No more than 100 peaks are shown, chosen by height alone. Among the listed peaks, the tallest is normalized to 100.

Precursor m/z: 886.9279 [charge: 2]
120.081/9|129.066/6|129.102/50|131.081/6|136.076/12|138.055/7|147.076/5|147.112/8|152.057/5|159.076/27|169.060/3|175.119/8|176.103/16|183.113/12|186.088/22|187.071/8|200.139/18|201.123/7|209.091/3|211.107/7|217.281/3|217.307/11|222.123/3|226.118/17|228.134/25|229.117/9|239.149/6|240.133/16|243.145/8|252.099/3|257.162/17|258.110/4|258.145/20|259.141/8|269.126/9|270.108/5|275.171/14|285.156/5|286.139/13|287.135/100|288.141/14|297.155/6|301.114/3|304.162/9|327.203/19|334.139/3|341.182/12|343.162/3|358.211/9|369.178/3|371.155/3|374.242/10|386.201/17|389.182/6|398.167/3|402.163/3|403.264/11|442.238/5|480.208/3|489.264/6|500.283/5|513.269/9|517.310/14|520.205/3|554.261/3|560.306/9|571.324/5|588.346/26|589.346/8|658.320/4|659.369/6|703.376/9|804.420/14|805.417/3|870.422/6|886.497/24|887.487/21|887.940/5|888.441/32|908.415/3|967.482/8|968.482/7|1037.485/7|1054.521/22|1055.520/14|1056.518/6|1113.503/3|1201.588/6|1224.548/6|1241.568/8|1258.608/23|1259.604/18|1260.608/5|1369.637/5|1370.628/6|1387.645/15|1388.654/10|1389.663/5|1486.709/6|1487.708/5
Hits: {"TGQVEGFSYTDANKQK": "99%"}
Modifications: none
Formula: C76H117N21O28
Precursor mass error: +2.0 ppm
Backbone bonds with an ion: 14 of 15
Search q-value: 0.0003
Source protein: Cytochrome c (AA0117_g7486, A0A177E083)
Position in protein: 45-60
Measured neutral mass: 1771.841 Da
Fragment annotation: 147.11 (y(1)), 275.17 (y(2)), 403.26 (y(3)), 517.31 (y(4)), 588.35 (y(5)), 703.38 (y(6)), 804.42 (y(7)), 967.48 (y(8)), 1054.52 (y(9)), 1201.59 (y(10)), 1258.61 (y(11)), 1387.65 (y(12)), 1486.71 (y(13)), 159.08 (b(2)), 287.14 (b(3)), 386.20 (b(4)), 129.10 (y(1)-H2O), 257.16 (y(2)-H2O), 258.15 (y(2)-NH3), 500.28 (y(4)-NH3), 571.32 (y(5)-NH3), 1037.49 (y(9)-NH3), 1241.57 (y(11)-NH3), 1369.64 (y(12)-H2O), 1370.63 (y(12)-NH3), 269.13 (b(3)-H2O), 270.11 (b(3)-NH3), 369.18 (b(4)-NH3), 554.26 (b(6)-H2O), 131.08 (a(2)), 259.14 (a(3)), 358.21 (a(4)), 169.06 (internal EG-H2O), 186.09 (internal GQ), 187.07 (internal EG), 200.14 (internal QV-CO), 201.12 (internal VE-CO), 211.11 (internal VE-H2O), 228.13 (internal QV), 229.12 (internal VE), 243.15 (internal NK), 285.16 (internal GQV), 286.14 (internal VEG), 301.11 (internal DAN), 334.14 (internal EGF), 402.16 (internal TDAN), 442.24 (internal ANKQ), 120.08 (imm(F)), 136.08 (imm(Y)), 288.14 (b(3) 13C), 589.35 (y(5) 13C), 805.42 (y(7) 13C), 968.48 (y(8) 13C), 1055.52 (y(9) 13C), 1056.52 (y(9) 13C2), 1259.60 (y(11) 13C), 1260.61 (y(11) 13C2), 1388.65 (y(12) 13C), 1389.66 (y(12) 13C2), 1487.71 (y(13) 13C)

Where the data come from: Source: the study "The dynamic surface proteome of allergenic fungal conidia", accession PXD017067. The peptides come from proteins digested with trypsin. Measurements were performed with Q Exactive as the instrument.